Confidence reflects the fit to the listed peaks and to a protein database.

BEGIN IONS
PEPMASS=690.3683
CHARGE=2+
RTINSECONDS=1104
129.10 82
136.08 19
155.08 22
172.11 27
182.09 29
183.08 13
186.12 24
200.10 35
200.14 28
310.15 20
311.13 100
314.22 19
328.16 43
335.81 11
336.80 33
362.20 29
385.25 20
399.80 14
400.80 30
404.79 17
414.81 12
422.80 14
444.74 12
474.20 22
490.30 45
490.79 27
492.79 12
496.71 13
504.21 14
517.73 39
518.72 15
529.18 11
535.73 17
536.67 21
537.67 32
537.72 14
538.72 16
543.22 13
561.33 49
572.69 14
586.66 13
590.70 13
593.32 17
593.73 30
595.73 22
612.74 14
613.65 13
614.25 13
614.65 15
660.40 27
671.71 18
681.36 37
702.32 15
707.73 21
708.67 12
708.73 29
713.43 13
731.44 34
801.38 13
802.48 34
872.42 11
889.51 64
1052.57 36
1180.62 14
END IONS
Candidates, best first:
* QAQYSAAVAKGKSA [0.99]
Molecular formula: C59H98N18O20 | Matched intensity: 54% | Source protein: Inter-alpha-trypsin inhibitor heavy chain H4 (ITIH4, Q14624) | Species: Homo sapiens
Interpreted peaks: 311.13 -> b(3)-NH3; 889.51 -> y(10); 561.33 -> y(6); 490.30 -> y(5); 328.16 -> b(3); 681.36 -> precursor-H2O++; 1052.57 -> y(11); 200.10 -> b(2); 802.48 -> y(9); 731.44 -> y(8); 362.20 -> y(4); 182.09 -> b(2)-H2O; 200.14 -> int. AK; 172.11 -> a(2); 660.40 -> y(7); 186.12 -> int. KG; 474.20 -> b(4)-NH3; 310.15 -> b(3)-H2O; 385.25 -> int. AKGK; 314.22 -> int. KGK; 136.08 -> Y immonium; 593.32 -> b(12)-H2O++; 702.32 -> b(7)-H2O; 1180.62 -> y(12); 183.08 -> b(2)-NH3; 801.38 -> b(8)-H2O; 713.43 -> y(8)-H2O; 872.42 -> b(9)-H2O

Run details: The sample was prepared from Homo sapiens. Recorded for this sample: material: tumor tissue; clinical group: clear cell renal cell carcinoma; extract: HLA class II peptides (Tü39 and L243 immunoprecipitation). These are peptides measured without any protease digest. Fragmentation was carried out by HCD, with LTQ Orbitrap as the instrument.